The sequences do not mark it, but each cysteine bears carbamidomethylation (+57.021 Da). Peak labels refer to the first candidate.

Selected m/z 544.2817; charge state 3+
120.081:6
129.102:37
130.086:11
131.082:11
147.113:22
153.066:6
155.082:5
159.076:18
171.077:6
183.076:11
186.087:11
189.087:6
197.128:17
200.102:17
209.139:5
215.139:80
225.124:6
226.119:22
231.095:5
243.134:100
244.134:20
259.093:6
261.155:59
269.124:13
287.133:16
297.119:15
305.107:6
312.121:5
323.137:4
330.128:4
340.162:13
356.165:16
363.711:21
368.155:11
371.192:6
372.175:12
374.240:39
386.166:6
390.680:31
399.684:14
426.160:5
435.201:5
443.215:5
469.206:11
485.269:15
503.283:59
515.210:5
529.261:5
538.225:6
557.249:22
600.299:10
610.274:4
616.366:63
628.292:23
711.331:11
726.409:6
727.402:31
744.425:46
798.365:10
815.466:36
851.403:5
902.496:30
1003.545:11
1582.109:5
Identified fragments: y_1 (147.113), y_2 (261.155), y_2++ (131.082), y_3 (374.240), y_4 (503.283), y_5 (616.366), y_6 (744.425), y_7 (815.466), y_8 (902.496), y_9 (1003.545), b_2 (243.134), b_3 (372.175), b_4 (443.215), b_6 (557.249), b_7 (628.292), y_1-H2O (129.102), y_1-NH3 (130.086), y_2-NH3 (244.134), y_4-H2O (485.269), y_6-H2O (726.409), y_6-NH3 (727.402), y_6-H2O++ (363.711), b_2-H2O (225.124), b_7-H2O (610.274), b_8-H2O (711.331), b_9-H2O (798.365), a_2 (215.139), a_6 (529.261), a_7 (600.299), int SA (159.076), int TS-H2O (171.077), int AGG (186.087), int TS (189.087), int AQ (200.102), int EE-CO (231.095), int EE (259.093), int SAQ-H2O (269.124), int SAQ (287.133), int EEA-H2O (312.121), int EEA (330.128), int QIE (371.192)
Best match: LEEAGGATSAQIELNK, probability 99%
Molecular formula: C68H115N19O27; Monoisotopic mass: 1629.8210 Da; Bond coverage: 13 of 15; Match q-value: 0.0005; Protein: Myosin heavy chain, muscle (PSYICH_LOCUS1747, A0A9P0CBR1); Taxon: Psylliodes chrysocephalus; Measured neutral mass: 1629.823 Da; Order not fixed by the main ion series: L1-E2

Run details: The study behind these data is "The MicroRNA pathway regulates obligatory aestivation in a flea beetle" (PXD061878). Sample origin: Psylliodes chrysocephalus. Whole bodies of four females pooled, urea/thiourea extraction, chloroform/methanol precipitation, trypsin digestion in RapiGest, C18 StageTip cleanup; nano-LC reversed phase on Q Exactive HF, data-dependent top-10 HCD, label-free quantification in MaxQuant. The sample: material: whole body, adult females (pool of 4). The digestion used trypsin. Fragmentation used: HCD.